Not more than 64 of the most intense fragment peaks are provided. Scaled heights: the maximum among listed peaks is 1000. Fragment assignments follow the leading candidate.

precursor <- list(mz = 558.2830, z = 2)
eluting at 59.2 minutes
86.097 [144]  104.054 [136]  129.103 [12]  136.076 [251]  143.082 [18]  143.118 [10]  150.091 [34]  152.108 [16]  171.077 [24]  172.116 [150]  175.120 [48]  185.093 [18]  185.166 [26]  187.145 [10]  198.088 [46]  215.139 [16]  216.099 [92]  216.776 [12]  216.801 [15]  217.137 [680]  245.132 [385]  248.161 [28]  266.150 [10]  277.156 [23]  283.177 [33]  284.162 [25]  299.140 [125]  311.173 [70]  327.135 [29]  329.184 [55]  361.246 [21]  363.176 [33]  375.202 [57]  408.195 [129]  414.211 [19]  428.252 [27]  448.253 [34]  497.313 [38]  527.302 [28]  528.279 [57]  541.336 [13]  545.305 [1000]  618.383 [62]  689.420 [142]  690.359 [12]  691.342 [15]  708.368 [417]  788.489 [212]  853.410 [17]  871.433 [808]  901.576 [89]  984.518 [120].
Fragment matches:
  86.097 imm(L/I)
  104.054 imm(M)
  136.076 imm(Y)
  175.120 y1
  185.093 int PS
  217.137 a2
  245.132 b2
  266.150 int PSV-H2O
  277.156 int LY
  284.162 int PSV
  299.140 int YY-CO
  327.135 int YY
  408.195 b3
  448.253 y4
  528.279 y5-NH3
  545.305 y5
  690.359 y6-H2O
  691.342 y6-NH3
  708.368 y6
  871.433 y7
  984.518 y8
ID: MLYYPSVSR
Posterior probability: 0.99
Modified residues: none; Theoretical neutral mass: 1114.5481 Da; Mass error: +3.0 ppm; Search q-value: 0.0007; Order taken from the database: S6-S8

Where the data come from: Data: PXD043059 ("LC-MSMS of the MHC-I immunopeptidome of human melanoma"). Source organism: Homo sapiens. The peptides were not produced by a protease digestion step. Note that the instrument was orbitrap.